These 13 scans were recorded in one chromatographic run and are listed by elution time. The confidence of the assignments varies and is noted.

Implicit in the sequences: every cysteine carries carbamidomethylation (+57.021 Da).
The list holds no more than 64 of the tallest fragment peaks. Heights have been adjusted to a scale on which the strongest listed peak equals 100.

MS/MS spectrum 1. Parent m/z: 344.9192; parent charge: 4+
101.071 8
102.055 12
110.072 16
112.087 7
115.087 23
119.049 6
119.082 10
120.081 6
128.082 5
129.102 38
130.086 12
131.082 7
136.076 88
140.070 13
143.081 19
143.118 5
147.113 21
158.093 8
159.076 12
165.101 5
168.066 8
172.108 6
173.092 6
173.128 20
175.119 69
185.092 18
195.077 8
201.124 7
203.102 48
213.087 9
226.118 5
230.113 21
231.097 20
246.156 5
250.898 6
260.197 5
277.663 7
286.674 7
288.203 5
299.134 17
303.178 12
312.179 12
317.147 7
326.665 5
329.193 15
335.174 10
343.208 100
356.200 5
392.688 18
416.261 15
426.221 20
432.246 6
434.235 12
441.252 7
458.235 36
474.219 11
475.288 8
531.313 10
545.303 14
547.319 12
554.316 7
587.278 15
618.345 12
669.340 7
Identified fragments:
- 101.071: imm. Q
- 110.072: imm. H
- 112.087: imm. R-NH3
- 136.076: imm. Y
- 158.093: y1-NH3
- 175.119: y1
- 213.087: b2-NH3
- 230.113: b2
- 277.663: y4(2+)
- 299.134: b3-H2O
- 312.179: y2
- 317.147: b3
- 326.665: y5-NH3(2+)
- 335.174: y5(2+)
- 392.688: y6(2+)
- 426.221: y3
- 474.219: y7(2+)
- 554.316: y4
- 669.340: y5
Matches:
#1 TQSIYDDKNHR (prob. 0.99)
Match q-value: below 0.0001
Neutral mass: 1375.648 Da

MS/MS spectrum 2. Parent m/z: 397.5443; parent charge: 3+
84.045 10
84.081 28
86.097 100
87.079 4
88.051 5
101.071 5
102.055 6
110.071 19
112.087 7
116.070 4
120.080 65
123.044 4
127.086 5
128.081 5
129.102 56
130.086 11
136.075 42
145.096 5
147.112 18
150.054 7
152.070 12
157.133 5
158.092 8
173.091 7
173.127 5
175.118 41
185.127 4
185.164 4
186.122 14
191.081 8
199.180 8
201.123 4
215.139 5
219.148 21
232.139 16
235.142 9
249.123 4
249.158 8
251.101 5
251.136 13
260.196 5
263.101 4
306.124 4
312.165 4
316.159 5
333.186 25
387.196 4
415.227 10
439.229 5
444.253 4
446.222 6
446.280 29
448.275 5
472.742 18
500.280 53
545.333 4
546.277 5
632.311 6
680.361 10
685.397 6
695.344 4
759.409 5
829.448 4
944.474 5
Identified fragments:
- 84.045: imm. E-H2O
- 84.081: imm. K-NH3
- 86.097: imm. L/I
- 101.071: imm. Q
- 102.055: imm. E
- 112.087: imm. R-NH3
- 157.133: a2
- 158.092: y1-NH3
- 175.118: y1
- 185.127: b2
- 500.280: b5
- 759.409: b7
Matches:
#1 AIVSEKMQER (prob. 0.45)
Neutral mass: 1189.611 Da

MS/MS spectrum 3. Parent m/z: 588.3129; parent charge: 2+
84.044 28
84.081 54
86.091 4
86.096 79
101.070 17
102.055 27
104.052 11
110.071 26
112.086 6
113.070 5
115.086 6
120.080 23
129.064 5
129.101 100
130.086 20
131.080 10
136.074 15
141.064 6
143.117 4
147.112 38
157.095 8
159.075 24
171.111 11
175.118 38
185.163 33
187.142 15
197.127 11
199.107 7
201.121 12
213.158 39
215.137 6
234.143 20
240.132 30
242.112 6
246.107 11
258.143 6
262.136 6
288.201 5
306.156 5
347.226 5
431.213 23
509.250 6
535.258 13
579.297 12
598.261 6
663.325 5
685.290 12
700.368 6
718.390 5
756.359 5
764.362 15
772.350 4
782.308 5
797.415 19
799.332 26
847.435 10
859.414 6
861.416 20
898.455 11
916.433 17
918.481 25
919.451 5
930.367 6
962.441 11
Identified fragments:
- 84.044: imm. E-H2O
- 84.081: imm. K-NH3
- 86.096: imm. L/I
- 102.055: a1
- 129.101: y1-H2O
- 130.086: y1-NH3
- 147.112: y1
- 234.143: y2
- 240.132: b2-H2O
- 258.143: b2
- 347.226: y3
- 579.297: precursor-H2O(2+)
- 718.390: y6
- 847.435: y7
Matches:
#1 EKAEEELLSK (prob. 0.99)
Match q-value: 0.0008
Taxon: Mus musculus
Neutral mass: 1174.611 Da

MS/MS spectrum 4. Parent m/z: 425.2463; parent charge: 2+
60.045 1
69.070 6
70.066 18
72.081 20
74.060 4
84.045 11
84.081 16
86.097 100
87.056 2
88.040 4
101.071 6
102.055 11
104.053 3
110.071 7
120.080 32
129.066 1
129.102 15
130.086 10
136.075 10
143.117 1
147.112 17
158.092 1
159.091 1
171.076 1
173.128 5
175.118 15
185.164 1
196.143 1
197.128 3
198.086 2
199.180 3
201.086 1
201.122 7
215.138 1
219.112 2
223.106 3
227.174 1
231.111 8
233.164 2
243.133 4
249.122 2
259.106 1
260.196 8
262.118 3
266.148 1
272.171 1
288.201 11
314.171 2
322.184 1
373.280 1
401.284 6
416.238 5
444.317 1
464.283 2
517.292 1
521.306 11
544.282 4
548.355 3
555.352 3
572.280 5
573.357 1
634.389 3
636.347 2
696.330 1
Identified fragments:
- 60.045: imm. S
- 84.045: imm. Q-NH3
- 84.081: imm. K-NH3
- 86.097: imm. L/I
- 101.071: a1
- 120.080: imm. F
- 129.102: y1-H2O
- 130.086: y1-NH3
- 147.112: y1
- 173.128: int(SL-CO)
- 198.086: b2-H2O
- 201.122: int(SL)
- 260.196: y2
- 262.118: int(GGF)
- 416.238: precursor-H2O(2+)
- 464.283: y4
- 521.306: y5
- 572.280: b6-H2O
- 634.389: y6
Matches:
#1 QSLGGFLK (prob. 0.99)
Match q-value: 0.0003
Taxon: Mus musculus
Neutral mass: 848.478 Da

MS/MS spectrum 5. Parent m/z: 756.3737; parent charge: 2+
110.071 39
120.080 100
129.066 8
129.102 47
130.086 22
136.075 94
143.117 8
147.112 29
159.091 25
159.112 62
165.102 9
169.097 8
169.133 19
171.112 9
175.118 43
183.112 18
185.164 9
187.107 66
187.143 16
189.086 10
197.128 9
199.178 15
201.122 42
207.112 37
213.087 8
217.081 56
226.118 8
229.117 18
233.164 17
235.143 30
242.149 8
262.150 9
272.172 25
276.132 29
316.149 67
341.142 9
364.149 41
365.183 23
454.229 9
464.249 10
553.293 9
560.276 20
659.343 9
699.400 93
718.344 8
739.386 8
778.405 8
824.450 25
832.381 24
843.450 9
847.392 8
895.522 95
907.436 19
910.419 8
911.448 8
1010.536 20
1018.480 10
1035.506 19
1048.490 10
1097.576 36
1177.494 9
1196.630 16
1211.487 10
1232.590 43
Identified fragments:
- 120.080: imm. F
- 129.102: y1-H2O
- 130.086: y1-NH3
- 147.112: y1
- 189.086: a2
- 201.122: y2-NH3
- 217.081: b2
- 364.149: b3
- 365.183: y3
- 454.229: y8(2+)
- 464.249: y4
- 778.405: y7
- 843.450: y8-CH4SO
- 1018.480: y9-NH3
- 1035.506: y9
- 1048.490: b9
Matches:
#1 SEFLQESNLVM(+15.99)AK (prob. 0.99)
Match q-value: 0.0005
Taxon: Mus musculus
Neutral mass: 1510.733 Da
Likely interfering peptide: SVEVSDPVPAGDLVK/2 at m/z 756.40, with b2 187.107, b3 316.149, y7 699.400, y9 895.522, y11 1097.576

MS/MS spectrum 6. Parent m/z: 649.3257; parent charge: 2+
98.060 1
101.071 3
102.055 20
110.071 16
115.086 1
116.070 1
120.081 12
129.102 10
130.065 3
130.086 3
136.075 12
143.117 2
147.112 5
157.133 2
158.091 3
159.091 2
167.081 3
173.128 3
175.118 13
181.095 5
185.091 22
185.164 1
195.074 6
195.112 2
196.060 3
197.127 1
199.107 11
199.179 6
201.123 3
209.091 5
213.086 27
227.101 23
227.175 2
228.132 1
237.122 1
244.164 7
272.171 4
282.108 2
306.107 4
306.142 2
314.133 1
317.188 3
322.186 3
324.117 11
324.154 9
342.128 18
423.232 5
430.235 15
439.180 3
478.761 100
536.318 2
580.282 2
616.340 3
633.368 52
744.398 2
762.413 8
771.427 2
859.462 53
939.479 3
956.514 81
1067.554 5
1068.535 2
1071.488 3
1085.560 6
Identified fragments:
- 102.055: imm. E
- 120.081: imm. F
- 158.091: y1-NH3
- 175.118: y1
- 185.091: a2
- 195.074: b2-H2O
- 195.112: int(PP)
- 199.107: int(PE-CO)
- 209.091: int(PE-H2O)
- 213.086: b2
- 227.101: int(PE)
- 306.142: int(PEP-H2O)
- 314.133: a3
- 317.188: y5(2+)
- 322.186: y2
- 324.117: b3-H2O
- 324.154: int(PEP)
- 342.128: b3
- 423.232: y3
- 430.235: y7(2+)
- 439.180: b4
- 478.761: y8(2+)
- 536.318: y4
- 616.340: y5-NH3
- 633.368: y5
- 744.398: y6-H2O
- 762.413: y6
- 859.462: y7
- 939.479: y8-NH3
- 956.514: y8
- 1067.554: y9-H2O
- 1068.535: y9-NH3
- 1085.560: y9
Matches:
#1 DPEPPEPLTFR (prob. 0.99)
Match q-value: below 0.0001
Taxon: Mus musculus
Neutral mass: 1296.637 Da

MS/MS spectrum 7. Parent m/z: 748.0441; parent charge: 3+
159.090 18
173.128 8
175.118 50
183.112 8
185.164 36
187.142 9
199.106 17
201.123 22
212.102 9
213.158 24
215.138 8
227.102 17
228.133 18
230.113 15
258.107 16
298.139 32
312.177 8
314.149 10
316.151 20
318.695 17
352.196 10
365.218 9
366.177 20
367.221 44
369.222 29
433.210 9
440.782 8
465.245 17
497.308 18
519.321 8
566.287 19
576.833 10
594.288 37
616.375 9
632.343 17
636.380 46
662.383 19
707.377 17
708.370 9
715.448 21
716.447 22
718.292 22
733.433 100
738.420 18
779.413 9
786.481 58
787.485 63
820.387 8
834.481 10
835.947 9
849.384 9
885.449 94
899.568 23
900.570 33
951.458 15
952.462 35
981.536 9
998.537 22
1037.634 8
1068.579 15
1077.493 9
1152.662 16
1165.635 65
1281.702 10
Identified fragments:
- 175.118: y1
- 230.113: a2
- 258.107: b2
- 318.695: y6(2+)
- 352.196: y3-NH3
- 365.218: int(PPAV)
- 366.177: int(PGPN)
- 367.221: y7(2+)
- 369.222: y3
- 433.210: int(PSFT)
- 465.245: int(PGPNV)
- 594.288: int(PGPNVE)
- 636.380: y6
- 733.433: y7
- 834.481: y8
- 981.536: y9
- 1068.579: y10
- 1077.493: b10
- 1165.635: y11
Matches:
#1 QEPEPGPNVEPSFTPPAVPPR (prob. 0.99)
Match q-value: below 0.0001
Taxon: Mus musculus
Neutral mass: 2241.110 Da

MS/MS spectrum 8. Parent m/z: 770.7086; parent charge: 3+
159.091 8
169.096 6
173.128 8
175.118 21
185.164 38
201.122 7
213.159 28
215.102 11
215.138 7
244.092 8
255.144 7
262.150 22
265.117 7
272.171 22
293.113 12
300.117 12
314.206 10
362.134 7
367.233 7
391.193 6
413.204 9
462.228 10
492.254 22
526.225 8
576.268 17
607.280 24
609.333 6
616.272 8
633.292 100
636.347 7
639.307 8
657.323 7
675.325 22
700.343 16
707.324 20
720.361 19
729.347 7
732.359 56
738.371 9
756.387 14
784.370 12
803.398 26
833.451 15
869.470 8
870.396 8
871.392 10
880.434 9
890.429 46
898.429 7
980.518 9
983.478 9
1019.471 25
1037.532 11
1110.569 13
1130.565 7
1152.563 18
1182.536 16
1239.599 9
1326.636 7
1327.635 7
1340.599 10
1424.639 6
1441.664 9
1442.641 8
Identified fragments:
- 175.118: y1
- 255.144: y2-NH3
- 272.171: y2
- 636.347: y6-CH4SO
- 675.325: y13-CH4SO(2+)
- 700.343: y6
- 707.324: y13(2+)
- 784.370: b7
- 880.434: y8-CH4SO
Matches:
#1 EELPSDLLPPTSSPM(+15.99)PSPM(+15.99)PR (prob. 0.90)
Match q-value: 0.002
Neutral mass: 2309.104 Da

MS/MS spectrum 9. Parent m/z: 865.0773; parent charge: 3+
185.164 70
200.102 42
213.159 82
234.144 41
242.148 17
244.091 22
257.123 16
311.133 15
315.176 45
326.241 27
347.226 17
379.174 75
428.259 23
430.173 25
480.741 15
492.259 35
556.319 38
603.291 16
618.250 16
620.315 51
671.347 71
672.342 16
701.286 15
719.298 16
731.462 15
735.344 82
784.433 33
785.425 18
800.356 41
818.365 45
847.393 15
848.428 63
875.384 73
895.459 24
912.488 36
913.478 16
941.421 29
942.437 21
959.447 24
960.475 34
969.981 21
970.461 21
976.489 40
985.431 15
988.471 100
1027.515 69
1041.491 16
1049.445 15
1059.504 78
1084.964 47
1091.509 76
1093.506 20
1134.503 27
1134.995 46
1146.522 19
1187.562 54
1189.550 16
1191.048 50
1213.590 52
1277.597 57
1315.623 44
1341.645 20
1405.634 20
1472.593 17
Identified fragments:
- 200.102: int(AQ)
- 242.148: int(QL)
- 244.091: int(DQ)
- 257.123: int(QQ)
- 315.176: y3-CH4SO
- 379.174: y3
- 428.259: y4-CH4SO
- 430.173: int(QWD)
- 492.259: y4
- 556.319: y5-CH4SO
- 603.291: y5-NH3
- 618.250: b5
- 620.315: y5
- 671.347: y6-CH4SO
- 701.286: b6-H2O
- 719.298: b6
- 735.344: y6
- 784.433: y7-CH4SO
- 800.356: b7-H2O
- 818.365: b7
- 847.393: a8
- 848.428: y7
- 875.384: b8
- 912.488: y8-CH4SO
- 959.447: y8-NH3
- 960.475: a9
- 970.461: b9-H2O
- 976.489: y8
- 988.471: b9
- 1027.515: y9-CH4SO
- 1041.491: b10-H2O
- 1059.504: b10
- 1091.509: y9
- 1187.562: b11
- 1213.590: y10-CH4SO
- 1277.597: y10
- 1315.623: b12
- 1341.645: y11-CH4SO
- 1405.634: y11
Matches:
#1 YTEHSTVGLAQQWDQLDQLGM(+15.99)R selected as M+1 (prob. 0.90)
Neutral mass: 2592.210 Da (M+1 peak)

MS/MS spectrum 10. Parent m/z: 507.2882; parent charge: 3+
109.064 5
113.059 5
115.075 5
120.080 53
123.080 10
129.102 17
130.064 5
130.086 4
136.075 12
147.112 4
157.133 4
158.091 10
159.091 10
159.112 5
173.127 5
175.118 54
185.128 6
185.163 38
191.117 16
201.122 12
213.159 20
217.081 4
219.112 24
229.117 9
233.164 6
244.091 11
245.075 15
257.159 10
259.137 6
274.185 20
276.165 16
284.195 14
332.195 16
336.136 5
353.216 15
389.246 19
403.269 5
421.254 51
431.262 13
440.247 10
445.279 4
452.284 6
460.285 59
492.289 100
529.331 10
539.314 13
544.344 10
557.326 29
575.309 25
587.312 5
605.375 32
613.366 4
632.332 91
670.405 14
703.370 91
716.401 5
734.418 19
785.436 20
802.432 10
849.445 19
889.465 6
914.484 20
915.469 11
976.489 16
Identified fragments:
- 120.080: imm. F
- 157.133: int(LA-CO)
- 158.091: y1-NH3
- 173.127: int(LS-CO)
- 175.118: y1
- 185.128: int(LA)
- 185.163: a2
- 191.117: int(AF-CO)
- 201.122: int(LS)
- 213.159: b2
- 219.112: int(AF)
- 244.091: int(AGD)
- 259.137: y2-NH3
- 276.165: y2
- 284.195: b3
- 332.195: int(LAF)
- 389.246: y3
- 403.269: a4
- 431.262: b4
- 445.279: int(LAFL)
- 460.285: y4
- 544.344: b5
- 575.309: y5
- 613.366: b6-H2O
- 632.332: y6
- 703.370: y7
- 802.432: y8
- 889.465: y9
- 976.489: y10
Matches:
#1 VLAFLSSVAGDALTR (prob. 0.99)
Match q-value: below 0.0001
Taxon: Mus musculus
Neutral mass: 1518.843 Da
Likely interfering peptide: KVESLLDELAFVR/3 at m/z 506.96, with y2 274.185, y3 421.254, y4 492.289, b5 557.326, y5 605.375, b6 670.405, y6 734.418, b7 785.436, y7 849.445

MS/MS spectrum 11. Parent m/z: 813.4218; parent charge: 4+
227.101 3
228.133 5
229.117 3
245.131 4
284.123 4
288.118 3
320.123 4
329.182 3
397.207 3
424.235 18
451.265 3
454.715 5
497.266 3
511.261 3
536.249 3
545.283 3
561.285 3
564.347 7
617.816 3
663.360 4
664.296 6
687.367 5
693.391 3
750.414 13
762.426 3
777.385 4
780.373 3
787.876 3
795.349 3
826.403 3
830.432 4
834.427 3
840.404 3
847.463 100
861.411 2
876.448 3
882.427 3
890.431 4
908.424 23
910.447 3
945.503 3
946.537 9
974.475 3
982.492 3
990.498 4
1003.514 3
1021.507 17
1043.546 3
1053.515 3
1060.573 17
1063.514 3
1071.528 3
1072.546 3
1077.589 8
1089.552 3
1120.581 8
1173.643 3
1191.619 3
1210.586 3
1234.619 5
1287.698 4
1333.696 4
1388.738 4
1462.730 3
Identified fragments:
- 228.133: int(NL)
- 229.117: int(VE)
- 245.131: b2
- 284.123: int(PGE)
- 288.118: int(ETG)
- 329.182: int(LTN)
- 397.207: int(PGEL)
- 424.235: y7(2+)
- 451.265: y3
- 454.715: b8(2+)
- 511.261: b9(2+)
- 564.347: y4
- 617.816: b11(2+)
- 693.391: y5
- 750.414: y6
- 780.373: b7
- 830.432: y7-NH3
- 847.463: y7
- 908.424: b8
- 946.537: y8
- 982.492: b18(2+)
- 1021.507: b9
- 1043.546: y9-NH3
- 1060.573: y9
- 1120.581: b10
- 1173.643: y10
- 1234.619: b11
- 1287.698: y11
- 1333.696: b12
- 1388.738: y12
- 1462.730: b13
Matches:
#1 IMPHTEAQIVNVETGELTNLNVPGELYIR (prob. 0.99)
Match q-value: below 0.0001
Taxon: Mus musculus
Neutral mass: 3249.658 Da

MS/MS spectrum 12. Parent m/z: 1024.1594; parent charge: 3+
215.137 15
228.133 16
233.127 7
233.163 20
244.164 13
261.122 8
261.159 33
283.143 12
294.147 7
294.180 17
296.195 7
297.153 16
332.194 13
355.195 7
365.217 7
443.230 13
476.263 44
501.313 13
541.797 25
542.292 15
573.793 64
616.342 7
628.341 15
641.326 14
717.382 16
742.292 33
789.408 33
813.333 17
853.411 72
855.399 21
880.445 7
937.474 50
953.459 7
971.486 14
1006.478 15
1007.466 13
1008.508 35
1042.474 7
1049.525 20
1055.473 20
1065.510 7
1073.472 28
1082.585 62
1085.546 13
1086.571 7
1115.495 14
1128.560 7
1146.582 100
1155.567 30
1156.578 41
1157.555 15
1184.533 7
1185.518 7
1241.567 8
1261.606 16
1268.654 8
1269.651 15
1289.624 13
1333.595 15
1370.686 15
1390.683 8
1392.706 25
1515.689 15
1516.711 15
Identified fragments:
- 233.163: a2
- 261.159: b2
- 294.147: y2
- 294.180: int(PPV)
- 297.153: int(PAQ)
- 332.194: b3
- 541.797: y10-CH4SO(2+)
- 573.793: y10(2+)
- 628.341: b6
- 641.326: y5
- 789.408: y7-CH4SO
- 853.411: y7
- 1049.525: y9
- 1055.473: b10-H2O
- 1073.472: b10
- 1082.585: y10-CH4SO
- 1128.560: y10-H2O
- 1146.582: y10
- 1261.606: y11
- 1333.595: b12
- 1515.689: b14-H2O
Matches:
#1 LFAPAQSQDDPYLSIYDPPVPDFTVM(+15.99)K (prob. 0.90)
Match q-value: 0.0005
Taxon: Mus musculus
Neutral mass: 3069.456 Da

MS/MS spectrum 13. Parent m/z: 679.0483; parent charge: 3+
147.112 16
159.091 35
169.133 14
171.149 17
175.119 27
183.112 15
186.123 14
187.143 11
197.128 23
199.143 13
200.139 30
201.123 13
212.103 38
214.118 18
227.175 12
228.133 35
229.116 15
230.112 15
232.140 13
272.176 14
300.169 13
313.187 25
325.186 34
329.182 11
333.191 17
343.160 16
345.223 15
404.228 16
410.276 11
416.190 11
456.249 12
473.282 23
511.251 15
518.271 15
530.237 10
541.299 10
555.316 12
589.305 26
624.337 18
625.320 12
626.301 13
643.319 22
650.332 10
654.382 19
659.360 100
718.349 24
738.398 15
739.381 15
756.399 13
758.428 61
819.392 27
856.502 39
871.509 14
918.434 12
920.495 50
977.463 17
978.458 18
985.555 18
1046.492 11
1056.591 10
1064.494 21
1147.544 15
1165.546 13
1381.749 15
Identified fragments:
- 159.091: imm. W
- 171.149: a2
- 175.119: y1
- 199.143: b2
- 232.140: y2
- 313.187: b3
- 343.160: int(NVE)
- 345.223: y3
- 473.282: y4
- 511.251: int(PVEAN)
- 541.299: b5
- 624.337: int(PVEANL)
- 654.382: b6
- 659.360: y5
- 758.428: y6
- 871.509: y7
- 985.555: y8
- 1056.591: y9
- 1381.749: y12
Matches:
#1 VVNVELPVEANLVWQLGR (prob. 0.99)
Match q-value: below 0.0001
Taxon: Mus musculus
Neutral mass: 2034.123 Da
Likely interfering peptide: INTQWLLTSGTTEANAWK/3 at m/z 678.68, with y1 147.112, b2 228.133, b3 329.182, y2 333.191, y3 404.228, y4 518.271, y5 589.305, b5 643.319, y6 718.349, b6 756.399, y7 819.392, y9 977.463, y10 1064.494, y11 1165.546

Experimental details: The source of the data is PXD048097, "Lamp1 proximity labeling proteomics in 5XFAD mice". Sample from Mus musculus. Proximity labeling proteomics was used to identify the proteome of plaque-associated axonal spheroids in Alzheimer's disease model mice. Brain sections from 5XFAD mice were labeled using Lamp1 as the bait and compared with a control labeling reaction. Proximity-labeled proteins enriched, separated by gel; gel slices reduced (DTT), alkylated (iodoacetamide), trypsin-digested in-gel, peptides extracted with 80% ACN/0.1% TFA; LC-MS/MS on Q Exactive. Conditions of this sample: treatment: proximity labeling with Lamp1 bait. Digestion enzyme: trypsin. The peptide ions were fragmented by HCD; the mass spectrometer was Q Exactive.